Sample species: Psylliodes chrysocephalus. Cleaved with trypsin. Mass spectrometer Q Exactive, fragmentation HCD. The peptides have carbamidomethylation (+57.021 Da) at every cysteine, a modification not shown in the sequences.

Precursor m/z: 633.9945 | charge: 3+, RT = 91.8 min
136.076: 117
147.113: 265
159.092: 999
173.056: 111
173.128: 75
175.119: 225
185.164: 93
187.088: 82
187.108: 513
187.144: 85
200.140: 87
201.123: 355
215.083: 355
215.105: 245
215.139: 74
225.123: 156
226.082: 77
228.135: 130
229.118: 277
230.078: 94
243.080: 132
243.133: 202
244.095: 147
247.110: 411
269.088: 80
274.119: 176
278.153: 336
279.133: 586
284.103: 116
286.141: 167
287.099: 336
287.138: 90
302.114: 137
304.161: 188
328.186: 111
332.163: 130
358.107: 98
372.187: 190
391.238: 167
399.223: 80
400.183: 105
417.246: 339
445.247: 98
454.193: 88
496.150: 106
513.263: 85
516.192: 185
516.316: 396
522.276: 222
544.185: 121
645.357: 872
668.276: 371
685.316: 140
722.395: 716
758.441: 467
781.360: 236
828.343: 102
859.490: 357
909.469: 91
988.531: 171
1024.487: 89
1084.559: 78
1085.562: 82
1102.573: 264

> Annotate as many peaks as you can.
175.12: y1 +R
304.16: y2 +E
417.25: y3 +L
516.32: y4 +V
645.36: y5 +E
758.44: y6 +L
859.49: y7 +T
988.53: y8 +E
1102.57: y9 +N
173.06: b2 +GD
287.10: b3 +N
400.18: b4 +L
685.32: b7 +ADV
287.14: y2-NH3
1084.56: y9-H2O
269.09: b3-H2O
454.19: b5-NH3
372.19: a4
286.14: internal-ADV
328.19: internal-DVI
399.22: internal-LADV
1085.56: y9-H2O iso1

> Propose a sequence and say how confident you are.
GDNLADVINETLEVLER (secure, 99%)

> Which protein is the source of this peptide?
Parkin coregulated gene protein homolog (PSYICH_LOCUS13380, A0A9P0D7E2), residues 202 to 218.

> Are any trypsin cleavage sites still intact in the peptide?
No missed sites.